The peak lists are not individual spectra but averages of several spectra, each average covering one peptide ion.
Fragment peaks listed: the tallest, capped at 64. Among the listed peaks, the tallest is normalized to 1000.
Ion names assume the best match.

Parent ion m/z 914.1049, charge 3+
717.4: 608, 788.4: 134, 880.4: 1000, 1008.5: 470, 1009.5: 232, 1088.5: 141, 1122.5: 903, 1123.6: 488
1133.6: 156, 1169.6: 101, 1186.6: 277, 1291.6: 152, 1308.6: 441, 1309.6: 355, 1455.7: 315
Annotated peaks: 717.4 is y6 | 880.4 is y7 | 1008.5 is y8 | 1122.5 is y9 | 1308.6 is y10 | 1455.7 is y11 | 1186.6 is b11 | 1291.6 is y10-NH3 | 1169.6 is b11-NH3 | 1009.5 is y8 iso1 | 1123.6 is y9 iso1 | 1309.6 is y10 iso1
Proposed sequence: FITPDNVQN[Deamidated]GVVFWNQYEDALNR
Reliability: 0.50
Other contenders: FITPDN[Deamidated]VQNGVVFWNQYEDALNR (prob. 0.35)
Organism: Escherichia coli

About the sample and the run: In terms of species, the sample is from Escherichia coli. The spectra were recorded with HCD fragmentation. The fragment scans are low resolution (about ±0.5 m/z).